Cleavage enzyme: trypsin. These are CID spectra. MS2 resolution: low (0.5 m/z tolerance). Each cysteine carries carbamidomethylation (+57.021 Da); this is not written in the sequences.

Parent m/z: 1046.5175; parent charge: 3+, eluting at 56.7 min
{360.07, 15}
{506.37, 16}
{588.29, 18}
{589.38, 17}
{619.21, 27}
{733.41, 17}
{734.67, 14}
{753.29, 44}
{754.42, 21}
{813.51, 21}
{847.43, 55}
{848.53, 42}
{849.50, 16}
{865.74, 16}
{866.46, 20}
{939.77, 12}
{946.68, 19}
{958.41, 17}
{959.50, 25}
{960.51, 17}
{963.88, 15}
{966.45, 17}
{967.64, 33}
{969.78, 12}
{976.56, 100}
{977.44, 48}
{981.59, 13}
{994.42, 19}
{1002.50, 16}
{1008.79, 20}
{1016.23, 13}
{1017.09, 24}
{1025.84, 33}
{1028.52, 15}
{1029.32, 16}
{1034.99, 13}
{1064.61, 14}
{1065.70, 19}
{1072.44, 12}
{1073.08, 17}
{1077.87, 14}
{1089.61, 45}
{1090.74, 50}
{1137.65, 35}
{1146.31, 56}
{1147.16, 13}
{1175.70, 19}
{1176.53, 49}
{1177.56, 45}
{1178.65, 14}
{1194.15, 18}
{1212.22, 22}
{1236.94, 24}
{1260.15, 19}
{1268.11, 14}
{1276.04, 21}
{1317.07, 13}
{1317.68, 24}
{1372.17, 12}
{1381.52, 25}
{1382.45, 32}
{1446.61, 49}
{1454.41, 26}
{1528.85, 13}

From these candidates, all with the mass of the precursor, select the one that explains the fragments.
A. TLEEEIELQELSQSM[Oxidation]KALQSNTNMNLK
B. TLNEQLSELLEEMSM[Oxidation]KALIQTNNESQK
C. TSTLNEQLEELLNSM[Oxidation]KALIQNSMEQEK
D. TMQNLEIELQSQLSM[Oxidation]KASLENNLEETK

Candidate D: TMQNLEIELQSQLSM[Oxidation]KASLENNLEETK. The b and y ion matches total 8 for A, 5 for B, 6 for C and 18 for D.

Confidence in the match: secure, 98%
Labelled peaks:
976.56 → y8
1146.31 → b20²⁺
847.43 → y7
1176.53 → y10
977.44 → y8 13C
1177.56 → y10 13C
1089.61 → y9
619.21 → y5
959.50 → b8
1381.52 → b24²⁺
1276.04 → y22²⁺
813.51 → b7-NH3
1260.15 → b22²⁺
588.29 → b5
1194.15 → b21-H2O²⁺
958.41 → y8-H2O
960.51 → b8 13C
733.41 → y6
506.37 → y4
1317.07 → b23²⁺
1016.23 → b18-H2O²⁺
981.59 → b17²⁺
1528.85 → b13
1372.17 → b24-H2O²⁺
969.78 → y17²⁺